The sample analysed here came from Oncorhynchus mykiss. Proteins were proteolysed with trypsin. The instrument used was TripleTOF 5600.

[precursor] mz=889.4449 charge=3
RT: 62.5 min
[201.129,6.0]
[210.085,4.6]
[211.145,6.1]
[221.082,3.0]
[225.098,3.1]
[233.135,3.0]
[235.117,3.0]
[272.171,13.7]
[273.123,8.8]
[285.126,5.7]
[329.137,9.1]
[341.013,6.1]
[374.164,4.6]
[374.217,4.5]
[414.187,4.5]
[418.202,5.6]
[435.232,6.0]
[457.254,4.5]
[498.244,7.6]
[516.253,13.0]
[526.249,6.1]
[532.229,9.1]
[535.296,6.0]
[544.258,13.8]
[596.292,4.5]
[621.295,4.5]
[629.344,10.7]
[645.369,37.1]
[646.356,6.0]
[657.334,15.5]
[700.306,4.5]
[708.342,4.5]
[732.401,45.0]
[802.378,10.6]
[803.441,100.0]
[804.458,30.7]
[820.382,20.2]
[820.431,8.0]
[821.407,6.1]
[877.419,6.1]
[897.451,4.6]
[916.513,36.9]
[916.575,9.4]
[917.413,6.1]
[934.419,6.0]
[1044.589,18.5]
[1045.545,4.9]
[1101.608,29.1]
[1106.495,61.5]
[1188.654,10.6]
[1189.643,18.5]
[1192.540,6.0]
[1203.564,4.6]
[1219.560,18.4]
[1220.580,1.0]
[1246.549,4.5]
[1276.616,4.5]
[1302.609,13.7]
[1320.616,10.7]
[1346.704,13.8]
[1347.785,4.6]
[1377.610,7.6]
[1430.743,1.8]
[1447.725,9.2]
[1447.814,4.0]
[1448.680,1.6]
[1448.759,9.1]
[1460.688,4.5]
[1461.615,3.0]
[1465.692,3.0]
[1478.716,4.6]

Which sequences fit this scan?
ATFSHLYGNDITGTSGQIASPLYPR, almost certain, 99%

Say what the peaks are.
272.171 y2, 435.232 y3, 645.369 y5, 732.401 y6, 803.441 y7, 916.513 y8, 1044.589 y9, 1101.608 y10, 1188.654 y11, 1346.704 y13, 544.258 b5, 657.334 b6, 877.419 b8, 1106.495 b10, 1219.560 b11, 1320.616 b12, 1478.716 b14, 418.202 y3-17, 1430.743 y14-17, 526.249 b5-18, 802.378 b7-18, 1302.609 b12-18, 1460.688 b14-18, 516.253 a5, 629.344 a6, 211.145 int PL, 225.098 int SH, 374.164 int TSGQ

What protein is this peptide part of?
Cubilin (GSONMT00043364001, A0A060XKR4), residues 1731 to 1755 (not unique: other genes encoding it, 2).

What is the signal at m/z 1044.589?
The peak at m/z 1044.589 is assigned to y9, which represents the last 9 residues (QIASPLYPR), charge 1+.